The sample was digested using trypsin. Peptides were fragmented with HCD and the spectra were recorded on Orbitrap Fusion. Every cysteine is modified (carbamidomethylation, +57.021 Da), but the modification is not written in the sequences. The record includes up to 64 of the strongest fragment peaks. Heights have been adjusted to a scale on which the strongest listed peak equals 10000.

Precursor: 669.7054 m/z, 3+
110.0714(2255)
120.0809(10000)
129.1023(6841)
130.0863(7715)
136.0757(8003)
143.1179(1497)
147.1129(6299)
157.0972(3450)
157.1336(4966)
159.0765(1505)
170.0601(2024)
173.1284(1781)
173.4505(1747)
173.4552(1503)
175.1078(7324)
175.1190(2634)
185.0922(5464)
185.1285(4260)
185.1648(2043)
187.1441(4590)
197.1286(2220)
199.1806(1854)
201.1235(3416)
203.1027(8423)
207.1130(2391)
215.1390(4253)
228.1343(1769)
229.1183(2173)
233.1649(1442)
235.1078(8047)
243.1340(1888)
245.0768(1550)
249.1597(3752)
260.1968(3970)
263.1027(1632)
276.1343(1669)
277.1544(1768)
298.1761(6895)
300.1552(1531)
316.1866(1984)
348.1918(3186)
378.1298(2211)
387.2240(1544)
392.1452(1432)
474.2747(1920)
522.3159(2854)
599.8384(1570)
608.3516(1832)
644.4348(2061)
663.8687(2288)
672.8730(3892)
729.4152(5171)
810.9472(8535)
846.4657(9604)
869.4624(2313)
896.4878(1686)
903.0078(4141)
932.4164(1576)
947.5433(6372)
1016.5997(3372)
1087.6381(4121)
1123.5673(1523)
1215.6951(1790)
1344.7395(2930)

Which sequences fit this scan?
TTIAYIEQADEKLASIIK
Confidence in the match: firm
Could also be: none

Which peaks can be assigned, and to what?
y_1-H2O (129.1023), y_1-NH3 (130.0863), Y immonium (136.0757), y_1 (147.1129), IA-CO internal (157.1336), AS internal (159.0765), SI-CO internal (173.1284), a_2 (175.1078), b_2-H2O (185.0922), IA internal (185.1285), y_3^2 (187.1441), TI-H2O internal (197.1286), SI internal (201.1235), b_2 (203.1027), AY-CO internal (207.1130), TI internal (215.1390), AY internal (235.1078), IE internal (243.1340), DE internal (245.0768), YI-CO internal (249.1597), y_2 (260.1968), YI internal (277.1544), b_3-H2O (298.1761), b_3 (316.1866), IAY internal (348.1918), b_4 (387.2240), y_11-NH3^2 (599.8384), y_11^2 (608.3516), y_6 (644.4348), y_12-H2O^2 (663.8687), y_12^2 (672.8730), y_13^2 (729.4152), y_14^2 (810.9472), y_15^2 (846.4657), y_16^2 (903.0078), y_9 (1016.5997), y_10 (1087.6381), y_11 (1215.6951), y_12 (1344.7395)

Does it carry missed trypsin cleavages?
1, located after K12.

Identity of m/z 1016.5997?
The identity of the m/z 1016.5997 peak is y_9: the last 9 residues (DEKLASIIK), charge 1+.

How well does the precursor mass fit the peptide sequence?
Calc. m/z 669.7051, error +0.4 ppm.